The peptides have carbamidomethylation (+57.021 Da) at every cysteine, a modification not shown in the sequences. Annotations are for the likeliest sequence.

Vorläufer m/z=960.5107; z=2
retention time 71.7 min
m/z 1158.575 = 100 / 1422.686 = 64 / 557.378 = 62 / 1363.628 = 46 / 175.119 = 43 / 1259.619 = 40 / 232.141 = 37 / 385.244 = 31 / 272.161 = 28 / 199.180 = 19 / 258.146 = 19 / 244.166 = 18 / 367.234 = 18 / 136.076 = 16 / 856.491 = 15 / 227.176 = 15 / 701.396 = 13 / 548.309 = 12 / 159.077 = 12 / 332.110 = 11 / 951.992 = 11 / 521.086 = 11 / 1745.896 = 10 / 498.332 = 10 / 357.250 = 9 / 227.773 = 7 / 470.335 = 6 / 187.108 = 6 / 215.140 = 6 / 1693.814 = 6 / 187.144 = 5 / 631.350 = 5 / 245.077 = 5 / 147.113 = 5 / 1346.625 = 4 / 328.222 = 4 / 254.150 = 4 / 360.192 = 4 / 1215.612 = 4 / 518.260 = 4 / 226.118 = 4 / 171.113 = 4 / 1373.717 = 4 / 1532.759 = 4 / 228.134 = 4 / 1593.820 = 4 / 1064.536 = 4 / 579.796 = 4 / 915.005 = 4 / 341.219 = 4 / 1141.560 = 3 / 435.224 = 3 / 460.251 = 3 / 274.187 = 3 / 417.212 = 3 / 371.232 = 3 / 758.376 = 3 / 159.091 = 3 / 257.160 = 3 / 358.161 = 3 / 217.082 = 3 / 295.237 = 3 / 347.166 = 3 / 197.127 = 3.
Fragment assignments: y1 at 175.12 | y2 at 274.19 | y5 at 557.38 | y8 at 856.49 | b2 at 187.11 | b3 at 258.15 | b4 at 371.23 | b12 at 1363.63 | b16 at 1745.90 | y2-17 at 257.16 | y13-17 at 1532.76 | b14-18(2+) at 758.38 | precursor-17(2+) at 951.99
Peptide call: SVAICETFRPSDLGLVR (prob. 90%)
Elemental formula: C83H138N24O26S; Calculated monoisotopic mass: 1918.9935 Da; Precursor mass error: +7.0 ppm; Explained intensity: 28%; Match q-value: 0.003; Protein: FAD-binding domain protein (MXAN_4302, Q1D4E6); Position in protein: 589-605; Species: Myxococcus xanthus; Observed mass: 1919.007 Da

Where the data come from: Sample species: Myxococcus xanthus DK 1622. Sample details: strain: DK1622 derivative. Cleavage enzyme: trypsin. Mass spectrometer used: Q Exactive.